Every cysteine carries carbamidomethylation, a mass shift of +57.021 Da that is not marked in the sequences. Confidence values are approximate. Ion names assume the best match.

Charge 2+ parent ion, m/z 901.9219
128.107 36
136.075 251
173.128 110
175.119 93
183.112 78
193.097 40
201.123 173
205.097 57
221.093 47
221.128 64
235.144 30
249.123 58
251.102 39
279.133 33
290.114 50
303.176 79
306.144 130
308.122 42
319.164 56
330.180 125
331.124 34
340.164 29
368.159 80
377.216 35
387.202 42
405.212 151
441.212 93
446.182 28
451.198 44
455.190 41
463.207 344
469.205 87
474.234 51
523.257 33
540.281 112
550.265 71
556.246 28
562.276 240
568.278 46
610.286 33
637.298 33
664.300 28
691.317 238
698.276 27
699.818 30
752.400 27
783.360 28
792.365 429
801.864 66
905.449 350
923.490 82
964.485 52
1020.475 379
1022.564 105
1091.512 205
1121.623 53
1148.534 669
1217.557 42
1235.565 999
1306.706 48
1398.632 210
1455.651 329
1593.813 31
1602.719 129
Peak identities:
  175.119 y1
  303.176 y2
  463.207 y3
  562.276 y4
  691.317 y5
  792.365 y6
  905.449 y7
  1020.475 y8
  1091.512 y9
  1148.534 y10
  1235.565 y11
  1398.632 y12
  699.818 y12(2+)
  1455.651 y13
  1602.719 y14
  801.864 y14(2+)
  201.123 b2
  405.212 b4
  568.278 b5
  783.360 b8
  446.182 y3-NH3
  1217.557 y11-H2O
  183.112 b2-H2O
  330.180 b3-H2O
  387.202 b4-H2O
  550.265 b5-H2O
  637.298 b6-H2O
  173.128 a2
  377.216 a4
  540.281 a5
  193.097 int(GY-CO)
  205.097 int(FG)
  221.093 int(GY)
  221.128 int(TF-CO)
  249.123 int(TF)
  251.102 int(YS)
  290.114 int(GYS-H2O)
  306.144 int(TFG)
  308.122 int(GYS)
  331.124 int(SGAD)
  368.159 int(FGY)
  455.190 int(FGYS)
  469.205 int(TFGY)
  136.075 Y immonium
Top candidate: VTFGYSGADLTEVCQR
Confidence in the match: secure, 99%
Elemental formula: C77H119N21O27S
Theoretical neutral mass: 1801.8305 Da
Protein's organism: Nezara viridula
Measured neutral mass: 1801.829 Da

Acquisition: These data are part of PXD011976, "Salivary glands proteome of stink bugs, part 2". Biological source: Nezara viridula. Salivary gland proteomes of two phytophagous stink bugs, the invasive brown marmorated stink bug and the native southern green stink bug, were characterised by LC-MS/MS to compare salivary protein functions relevant to plant-insect interactions. This part of the dataset holds the southern green stink bug sample. Digestion enzyme: trypsin. Source instrument: Q Exactive Plus.